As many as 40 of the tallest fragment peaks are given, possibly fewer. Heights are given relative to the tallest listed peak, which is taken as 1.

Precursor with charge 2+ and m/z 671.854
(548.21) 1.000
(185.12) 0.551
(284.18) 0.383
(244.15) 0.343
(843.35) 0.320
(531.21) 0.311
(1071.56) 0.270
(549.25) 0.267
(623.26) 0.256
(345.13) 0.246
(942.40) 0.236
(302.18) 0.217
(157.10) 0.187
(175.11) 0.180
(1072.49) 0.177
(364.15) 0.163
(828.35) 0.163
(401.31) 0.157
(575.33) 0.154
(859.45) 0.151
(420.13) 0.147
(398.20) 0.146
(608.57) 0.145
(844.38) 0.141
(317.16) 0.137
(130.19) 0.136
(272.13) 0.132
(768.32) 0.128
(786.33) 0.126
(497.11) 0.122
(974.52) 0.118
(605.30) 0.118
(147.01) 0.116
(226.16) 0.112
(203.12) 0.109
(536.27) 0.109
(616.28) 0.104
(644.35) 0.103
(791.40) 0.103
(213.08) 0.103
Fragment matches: b2 = 185.12, y2 or a3 = 244.15, y10 = 1071.56, a2 = 157.10, y10 isotope = 1072.49, y5 = 575.33, y8 = 859.45, b3 = 272.13, b8 = 768.32, y9 = 974.52, y1 = 147.01, y2-H2O = 226.16, y10 2+ = 536.27
Shortlist:
- SPSPDGQVFLAPK (99%)
Modified residues: none
Monoisotopic mass: 1341.6929 Da
Explained intensity: 31%
Bonds covered: 6 of 12
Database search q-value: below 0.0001
Observed mass: 1341.693 Da

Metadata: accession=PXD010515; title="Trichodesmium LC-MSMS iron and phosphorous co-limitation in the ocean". Species: Trichodesmium erythraeum IMS101. Sample details: strain: IMS101. Protein cleavage by trypsin. The peptides were measured on Orbitrap Fusion. Fragment m/z values are accurate only to about 0.5.